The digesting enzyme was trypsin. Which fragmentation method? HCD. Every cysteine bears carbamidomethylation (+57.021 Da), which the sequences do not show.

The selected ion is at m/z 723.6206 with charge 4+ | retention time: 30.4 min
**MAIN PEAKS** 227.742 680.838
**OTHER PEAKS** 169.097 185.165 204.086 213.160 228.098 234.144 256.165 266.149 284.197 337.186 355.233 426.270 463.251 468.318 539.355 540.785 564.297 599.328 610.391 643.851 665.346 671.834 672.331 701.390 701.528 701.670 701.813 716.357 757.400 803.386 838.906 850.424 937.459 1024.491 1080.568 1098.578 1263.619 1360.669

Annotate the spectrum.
[(234.144, "y2"), (463.251, "y4"), (564.297, "y5"), (665.346, "y6"), (850.424, "y8"), (937.459, "y9"), (1024.491, "y10"), (1263.619, "y13"), (1360.669, "y14"), (680.838, "y14^2"), (716.357, "y15^2"), (803.386, "y17^2"), (838.906, "y18^2"), (213.160, "b2"), (284.197, "b3"), (355.233, "b4"), (468.318, "b5"), (539.355, "b6"), (610.391, "b7"), (671.834, "y14-18^2"), (672.331, "y14-17^2"), (1098.578, "b13-18"), (185.165, "a2"), (169.097, "int AP"), (256.165, "int LAA"), (266.149, "int APP"), (337.186, "int APPA")]

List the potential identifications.
VLAALAASTGSSSVASSAPPAASSGQTTTQSK (0.99)